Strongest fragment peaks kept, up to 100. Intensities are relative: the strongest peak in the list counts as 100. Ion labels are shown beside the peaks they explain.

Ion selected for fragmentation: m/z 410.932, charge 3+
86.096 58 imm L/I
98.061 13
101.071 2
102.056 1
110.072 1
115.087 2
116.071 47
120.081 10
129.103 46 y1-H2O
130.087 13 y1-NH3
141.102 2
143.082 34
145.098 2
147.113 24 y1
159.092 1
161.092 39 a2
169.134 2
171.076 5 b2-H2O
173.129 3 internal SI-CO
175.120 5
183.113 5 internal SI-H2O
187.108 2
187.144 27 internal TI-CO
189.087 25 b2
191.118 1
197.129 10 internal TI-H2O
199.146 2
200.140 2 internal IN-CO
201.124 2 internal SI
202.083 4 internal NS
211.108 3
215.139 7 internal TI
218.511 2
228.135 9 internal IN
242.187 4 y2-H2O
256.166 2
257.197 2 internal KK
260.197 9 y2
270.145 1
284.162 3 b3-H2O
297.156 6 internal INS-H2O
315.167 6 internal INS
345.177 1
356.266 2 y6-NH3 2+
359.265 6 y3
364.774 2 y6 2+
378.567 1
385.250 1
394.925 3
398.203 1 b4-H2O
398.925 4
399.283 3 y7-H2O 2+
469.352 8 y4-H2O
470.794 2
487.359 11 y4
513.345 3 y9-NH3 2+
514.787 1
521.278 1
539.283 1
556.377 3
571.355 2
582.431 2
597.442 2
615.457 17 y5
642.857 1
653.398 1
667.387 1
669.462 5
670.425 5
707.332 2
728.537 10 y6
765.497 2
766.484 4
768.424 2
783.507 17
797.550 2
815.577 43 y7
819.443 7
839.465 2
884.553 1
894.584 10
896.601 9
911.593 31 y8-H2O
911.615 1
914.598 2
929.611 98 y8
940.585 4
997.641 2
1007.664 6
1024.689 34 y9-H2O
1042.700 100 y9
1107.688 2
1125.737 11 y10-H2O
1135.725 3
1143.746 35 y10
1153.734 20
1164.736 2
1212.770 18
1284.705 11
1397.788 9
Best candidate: STINSIKKVLK
Match probability: 0.99
Mods: none
Chemical formula: C55H103N15O16
Monoisotopic mass: 1229.7707 Da
Matched intensity: 70%
Observed mass: 1229.774 Da
Residues whose order the peaks leave open: none

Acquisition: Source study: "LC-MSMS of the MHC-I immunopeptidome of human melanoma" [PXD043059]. The sample analysed here came from Homo sapiens. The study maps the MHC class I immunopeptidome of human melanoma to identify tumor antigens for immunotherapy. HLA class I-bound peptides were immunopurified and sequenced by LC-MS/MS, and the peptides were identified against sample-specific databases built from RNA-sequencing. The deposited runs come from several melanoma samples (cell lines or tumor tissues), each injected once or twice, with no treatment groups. Recorded for this sample: extract: MHC class I immunoprecipitated peptides. Sample preparation did not include digestion with a protease. MS used: orbitrap.